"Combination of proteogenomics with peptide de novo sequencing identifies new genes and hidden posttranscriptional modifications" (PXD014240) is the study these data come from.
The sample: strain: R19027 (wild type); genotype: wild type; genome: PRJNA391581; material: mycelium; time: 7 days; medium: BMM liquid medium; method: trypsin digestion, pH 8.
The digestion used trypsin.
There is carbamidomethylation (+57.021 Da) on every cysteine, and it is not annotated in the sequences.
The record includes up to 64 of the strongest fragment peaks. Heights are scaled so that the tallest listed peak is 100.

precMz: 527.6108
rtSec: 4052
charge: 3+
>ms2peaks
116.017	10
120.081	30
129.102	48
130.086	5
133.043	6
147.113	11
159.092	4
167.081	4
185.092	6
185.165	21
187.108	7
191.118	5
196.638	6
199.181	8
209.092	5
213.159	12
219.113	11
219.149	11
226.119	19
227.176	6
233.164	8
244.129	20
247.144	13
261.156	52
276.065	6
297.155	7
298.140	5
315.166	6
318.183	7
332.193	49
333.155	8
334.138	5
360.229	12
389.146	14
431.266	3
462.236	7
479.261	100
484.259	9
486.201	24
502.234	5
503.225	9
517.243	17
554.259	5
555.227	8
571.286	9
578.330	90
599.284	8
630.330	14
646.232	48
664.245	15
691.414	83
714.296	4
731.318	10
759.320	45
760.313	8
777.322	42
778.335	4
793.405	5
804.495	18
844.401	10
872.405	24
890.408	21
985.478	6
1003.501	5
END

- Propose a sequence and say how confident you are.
  EMKDCLLLVFANK
Posterior probability: 99%

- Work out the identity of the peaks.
  479.261: y4 | 578.330: y5 | 691.414: y6 | 261.156: y2 | 332.193: y3 | 129.102: y1-H2O | 646.232: b5-H2O | 759.320: b6-H2O | 777.322: b6 | 120.081: Imm-F | 872.405: b7-H2O | 486.201: b4-H2O | 185.165: int(LV-CO) | 890.408: b7 | 244.129: y2-NH3 | 804.495: y7 | 517.243: int(KDCL) | 664.245: b5 | 389.146: int(DCL) | 247.144: int(VF) | 360.229: int(LVF) | 213.159: int(LV) | 219.113: int(FA) | 147.113: y1 | 219.149: int(VF-CO) | 199.181: int(LL-CO) | 333.155: int(FAN) | 462.236: y4-NH3 | 318.183: int(VFA) | 985.478: b8-H2O | 276.065: int(DC) | 133.043: Imm-C(cam) | 227.176: int(LL) | 315.166: y3-NH3 | 130.086: y1-NH3 | 502.234: int(DCLL) | 191.118: int(FA-CO) | 1003.501: b8 | 431.266: int(LVFA)